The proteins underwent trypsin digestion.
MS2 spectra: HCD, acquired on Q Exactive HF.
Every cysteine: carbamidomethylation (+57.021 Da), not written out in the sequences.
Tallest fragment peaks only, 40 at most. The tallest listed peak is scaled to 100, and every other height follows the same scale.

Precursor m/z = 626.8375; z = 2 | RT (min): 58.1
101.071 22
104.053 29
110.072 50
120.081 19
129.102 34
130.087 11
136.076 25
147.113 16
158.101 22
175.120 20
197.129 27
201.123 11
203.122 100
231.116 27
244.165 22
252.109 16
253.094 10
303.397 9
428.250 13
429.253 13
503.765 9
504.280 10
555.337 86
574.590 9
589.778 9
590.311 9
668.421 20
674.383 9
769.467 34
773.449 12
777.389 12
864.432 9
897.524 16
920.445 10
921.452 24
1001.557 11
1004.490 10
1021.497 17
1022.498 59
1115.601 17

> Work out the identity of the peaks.
y1 +R at 175.120; y4 +IES at 504.280; y6 +GI at 674.383; y7 +V at 773.449; y9 +EV at 1001.557; y10 +N at 1115.601; b2 +HN at 252.109; y8-NH3++ at 428.250; immonium H at 110.072

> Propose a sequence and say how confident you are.
HNEVVGIIESR
Certainty: 99%
Other possibilities: none found

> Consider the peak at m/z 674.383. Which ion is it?
m/z 674.383 is due to y6, that is, the last 6 residues (GIIESR), charge 1+.

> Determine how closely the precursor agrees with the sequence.
With a calculated m/z of 626.8359, the error comes to +2.6 ppm.

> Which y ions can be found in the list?
y1, y4, y6, y7, y9 and y10.